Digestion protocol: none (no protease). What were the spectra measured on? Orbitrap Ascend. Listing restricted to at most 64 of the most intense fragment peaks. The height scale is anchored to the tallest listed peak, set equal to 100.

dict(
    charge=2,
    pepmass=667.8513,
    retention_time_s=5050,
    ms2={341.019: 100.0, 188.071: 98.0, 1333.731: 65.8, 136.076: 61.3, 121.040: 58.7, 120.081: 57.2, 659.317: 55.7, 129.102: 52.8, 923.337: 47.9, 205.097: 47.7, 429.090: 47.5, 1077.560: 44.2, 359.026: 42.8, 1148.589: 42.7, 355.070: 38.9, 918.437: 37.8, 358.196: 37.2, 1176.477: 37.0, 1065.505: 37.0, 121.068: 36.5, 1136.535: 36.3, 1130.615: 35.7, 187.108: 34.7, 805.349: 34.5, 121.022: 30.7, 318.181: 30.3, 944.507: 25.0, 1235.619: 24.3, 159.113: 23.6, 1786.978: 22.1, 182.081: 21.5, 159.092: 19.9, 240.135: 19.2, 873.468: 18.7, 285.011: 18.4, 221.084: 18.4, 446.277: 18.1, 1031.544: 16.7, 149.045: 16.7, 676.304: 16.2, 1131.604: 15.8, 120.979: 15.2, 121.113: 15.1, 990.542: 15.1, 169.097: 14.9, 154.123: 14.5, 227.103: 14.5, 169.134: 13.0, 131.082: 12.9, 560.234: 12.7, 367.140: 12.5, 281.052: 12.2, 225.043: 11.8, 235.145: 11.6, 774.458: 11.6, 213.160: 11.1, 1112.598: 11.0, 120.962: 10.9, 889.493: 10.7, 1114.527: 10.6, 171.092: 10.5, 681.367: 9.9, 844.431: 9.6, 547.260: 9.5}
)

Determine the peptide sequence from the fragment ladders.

A neutral mass of 1333.688 Da follows from the precursor at m/z 667.8513 with charge 2+.

In the y series, reading runs from the C-terminus and begins at water plus a proton (19.018):
y1 205.097: +186.079 = W
y2 318.181: +113.084 = L/I
y3 446.277: +128.096 = K
y? 774.458: +328.181 = a gap that this step does not resolve
y? 889.493: +115.035 = D
y? 990.542: +101.049 = T
y? 1077.560: +87.018 = S
y? 1148.589: +71.029 = A
y? 1235.619: +87.030 = S
The last y ion falls 99.08 short of MH+, which corresponds to V

The b series goes from the N-terminus, and its starting value is a proton (1.007):
b2 187.108: +186.101 = perhaps S + V (order unknown)
b? 1130.615: +943.507 = a gap that this step does not resolve
Delta mass, final b ion to full peptide (MH+ minus water): 186.07 = W

These singly charged ions give only part of the sequence: VSASTD[gap 328.181]KLW. Mass does not tell L from I, so L stands for either.

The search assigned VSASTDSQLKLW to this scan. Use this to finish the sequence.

328.181: SQL, 328.175 by calculation
Total: 1333.688 Da calculated, 1333.688 Da from the precursor.

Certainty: 0.99
What each peak is:
W immonium 159.092
a2 159.113
b2-H2O 169.097
b2 187.108
y1 205.097
b3-H2O 240.135
y2 318.181
y3 446.277
y6 774.458
y7 889.493
y8 990.542
y9 1077.560
b11-H2O 1112.598
b11 1130.615
y10 1148.589
y11 1235.619